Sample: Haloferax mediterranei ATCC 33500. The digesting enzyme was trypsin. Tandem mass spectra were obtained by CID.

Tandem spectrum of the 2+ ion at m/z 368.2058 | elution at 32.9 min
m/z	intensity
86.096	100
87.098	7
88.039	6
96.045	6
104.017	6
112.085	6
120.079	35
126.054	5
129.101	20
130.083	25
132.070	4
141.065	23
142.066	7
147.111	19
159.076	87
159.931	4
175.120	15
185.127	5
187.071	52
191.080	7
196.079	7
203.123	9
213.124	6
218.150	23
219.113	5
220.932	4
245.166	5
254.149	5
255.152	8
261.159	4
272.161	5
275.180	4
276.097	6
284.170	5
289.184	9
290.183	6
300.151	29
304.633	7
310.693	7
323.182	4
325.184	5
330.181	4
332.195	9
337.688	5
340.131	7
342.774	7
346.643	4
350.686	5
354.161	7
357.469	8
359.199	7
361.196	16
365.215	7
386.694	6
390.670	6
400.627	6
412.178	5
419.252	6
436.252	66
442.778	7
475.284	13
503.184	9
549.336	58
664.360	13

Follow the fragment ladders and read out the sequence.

At charge 2+, a precursor m/z of 368.2058 gives a neutral mass of 734.397 Da.

y ions: C-terminus first, starting mass water plus a proton (19.018):
y1 147.111: +128.093 = K
y2 218.150: +71.039 = A
y3 365.215: +147.065 = F
y4 436.252: +71.037 = A
y5 549.336: +113.084 = L/I
y6 664.360: +115.024 = D
Final y -> MH+: 71.04 = A

Start at 1.007 (a proton) and follow the b series from the N-terminus:
b? 187.071: +186.064 = a gap that fits W, or A + D, or E + G (order open)
b? 300.151: +113.080 = L/I

The peptide in the match is ADLAFAK, at 734.396 Da by calculation. The steps do not tell L from I, so the letters chosen there are not shown by the ladders.

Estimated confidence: 0.99
Interpreted peaks:
86.096 → immonium L/I
159.076 → a2
436.252 → y4
549.336 → y5
187.071 → b2
120.079 → immonium F
300.151 → b3
130.083 → y1-NH3
218.150 → y2
129.101 → y1-H2O
147.111 → y1
664.360 → y6
332.195 → LAF internal
87.098 → immonium L/I M+1
359.199 → p-H2O²⁺
365.215 → y3
88.039 → immonium D
272.161 → a3
219.113 → AF internal
185.127 → LA internal